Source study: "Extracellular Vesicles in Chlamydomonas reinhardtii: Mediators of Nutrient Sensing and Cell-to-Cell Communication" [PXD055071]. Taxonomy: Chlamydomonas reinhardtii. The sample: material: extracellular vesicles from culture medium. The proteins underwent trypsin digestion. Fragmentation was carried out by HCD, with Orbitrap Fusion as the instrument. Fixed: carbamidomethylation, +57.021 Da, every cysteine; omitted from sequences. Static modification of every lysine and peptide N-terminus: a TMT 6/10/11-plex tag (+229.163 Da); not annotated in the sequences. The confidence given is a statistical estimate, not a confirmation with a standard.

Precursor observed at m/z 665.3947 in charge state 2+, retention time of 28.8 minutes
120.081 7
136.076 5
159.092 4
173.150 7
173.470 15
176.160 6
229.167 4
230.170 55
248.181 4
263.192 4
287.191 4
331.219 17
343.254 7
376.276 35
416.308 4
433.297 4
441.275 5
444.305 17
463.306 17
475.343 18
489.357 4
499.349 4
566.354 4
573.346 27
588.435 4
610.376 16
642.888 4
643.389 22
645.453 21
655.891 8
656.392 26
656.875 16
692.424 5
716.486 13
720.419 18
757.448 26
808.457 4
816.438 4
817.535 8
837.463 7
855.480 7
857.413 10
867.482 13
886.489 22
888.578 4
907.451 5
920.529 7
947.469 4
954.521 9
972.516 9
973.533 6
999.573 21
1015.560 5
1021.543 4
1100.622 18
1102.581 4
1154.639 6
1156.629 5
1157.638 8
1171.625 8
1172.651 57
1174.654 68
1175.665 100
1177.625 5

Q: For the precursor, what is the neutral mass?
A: 1328.775 Da. Working: subtract the proton mass 1.00728 from the m/z, then multiply by 2.

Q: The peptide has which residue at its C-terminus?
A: K, lysine.

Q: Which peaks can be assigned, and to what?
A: 376.28 is y1, 463.31 is y2, 610.38 is y3, 757.45 is y4, 886.49 is y5, 999.57 is y6, 331.22 is b1, 444.31 is b2, 573.35 is b3, 720.42 is b4, 867.48 is b5, 954.52 is b6, 416.31 is a2, 692.42 is a4, 656.39 is precursor-H2O^2, 656.88 is precursor-NH3^2, 120.08 is immonium F, 230.17 is tag ion

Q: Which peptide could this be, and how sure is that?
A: TLEFFSK [near certain]

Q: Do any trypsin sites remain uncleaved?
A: The peptide contains none.

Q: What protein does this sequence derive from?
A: alcohol dehydrogenase (adhE, Q1RS84), residues 946 to 952 (other genes whose proteins hold it: 1).

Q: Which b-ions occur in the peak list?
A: b1, b2, b3, b4, b5 and b6.